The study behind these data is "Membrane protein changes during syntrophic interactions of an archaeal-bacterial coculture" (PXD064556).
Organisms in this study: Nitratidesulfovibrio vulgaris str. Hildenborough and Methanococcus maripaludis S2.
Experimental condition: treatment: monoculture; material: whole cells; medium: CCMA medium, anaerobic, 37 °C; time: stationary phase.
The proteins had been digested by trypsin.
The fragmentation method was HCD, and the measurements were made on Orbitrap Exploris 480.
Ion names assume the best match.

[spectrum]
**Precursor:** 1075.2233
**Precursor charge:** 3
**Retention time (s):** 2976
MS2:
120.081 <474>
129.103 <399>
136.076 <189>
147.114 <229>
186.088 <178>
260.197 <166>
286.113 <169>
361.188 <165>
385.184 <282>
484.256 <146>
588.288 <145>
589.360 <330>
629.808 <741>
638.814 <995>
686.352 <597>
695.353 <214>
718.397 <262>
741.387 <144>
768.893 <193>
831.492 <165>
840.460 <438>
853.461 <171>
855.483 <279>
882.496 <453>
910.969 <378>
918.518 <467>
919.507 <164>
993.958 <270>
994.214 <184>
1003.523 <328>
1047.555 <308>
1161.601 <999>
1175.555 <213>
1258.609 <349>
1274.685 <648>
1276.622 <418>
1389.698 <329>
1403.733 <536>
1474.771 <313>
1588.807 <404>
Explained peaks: 147.114 y1 +K; 260.197 y2 +L; 589.360 y5 +SEL; 718.397 y6 +E; 831.492 y7 +L; 918.518 y8 +S; 1047.555 y9 +E; 1161.601 y10 +N; 1274.685 y11 +I; 1403.733 y12 +E; 1474.771 y13 +A; 1588.807 y14 +N; 286.113 b3 +NGN; 385.184 b4 +V; 484.256 b5 +V; 741.387 b7 +KE; 840.460 b8 +V; 1003.523 b9 +Y; 1175.555 b11 +GD; 588.288 b11++; 1276.622 b12 +T; 638.814 b12++; 1389.698 b13 +I; 695.353 b13++; 768.893 b14++ +F; 910.969 b17++ +VNA; 129.103 y1-H2O; 1258.609 b12-H2O; 629.808 b12-H2O++; 686.352 b13-H2O++; 186.088 NA internal; 361.188 FVN internal; 120.081 immonium F; 136.076 immonium Y
Potential peptides:
* NGNVVKEVYGDTIFVNAEINESLESELLK 99%
Modifications: none
Calculated mass: 3222.6296 Da
Mass error: +5.7 ppm
Bonds covered: 22 of 28
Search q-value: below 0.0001
From protein: Tungsten containing formylmethanofuran dehydrogenase, subunit A (fwdA, Q6LXU8)
Position in protein: 501-529
Species: Methanococcus maripaludis
Order not fixed by the main ion series: N1-N3, K6-E7, G10-D11, S25-L27